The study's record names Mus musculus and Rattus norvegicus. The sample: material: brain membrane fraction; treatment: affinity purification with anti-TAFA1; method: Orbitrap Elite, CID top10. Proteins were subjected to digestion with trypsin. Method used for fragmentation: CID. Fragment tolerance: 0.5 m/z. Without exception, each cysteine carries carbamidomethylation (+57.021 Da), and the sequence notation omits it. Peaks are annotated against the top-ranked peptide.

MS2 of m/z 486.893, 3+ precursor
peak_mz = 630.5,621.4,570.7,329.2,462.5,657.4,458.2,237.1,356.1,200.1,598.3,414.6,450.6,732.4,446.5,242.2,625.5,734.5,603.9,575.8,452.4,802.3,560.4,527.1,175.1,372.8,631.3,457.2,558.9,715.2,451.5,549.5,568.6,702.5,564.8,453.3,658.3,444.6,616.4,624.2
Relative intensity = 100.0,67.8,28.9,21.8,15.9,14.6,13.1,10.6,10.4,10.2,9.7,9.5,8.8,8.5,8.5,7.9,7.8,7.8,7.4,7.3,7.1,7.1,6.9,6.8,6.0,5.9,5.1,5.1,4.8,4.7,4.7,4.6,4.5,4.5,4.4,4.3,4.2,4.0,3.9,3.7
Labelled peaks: 175.1 [y1 +R]; 237.1 [y4(2+) +GLQ]; 560.4 [y5 +S]; 657.4 [y6 +P]; 329.2 [y6(2+)]; 372.8 [y7(2+) +S]; 630.5 [y11(2+)]; 200.1 [b2 +AQ]; 715.2 [b6]; 802.3 [b7 +S]; 450.6 [b8(2+) +P]; 621.4 [y11-H2O(2+)]; 658.3 [y6 isotope]
Top hit: AQPEECSPSGLQR
Probability: 99%
Monoisotopic mass: 1457.6569 Da
Matched intensity: 56%
Bonds covered: 6 of 12
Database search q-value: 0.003
Order not fixed by the main ion series: A1-Q2, P3-C6, G10-Q12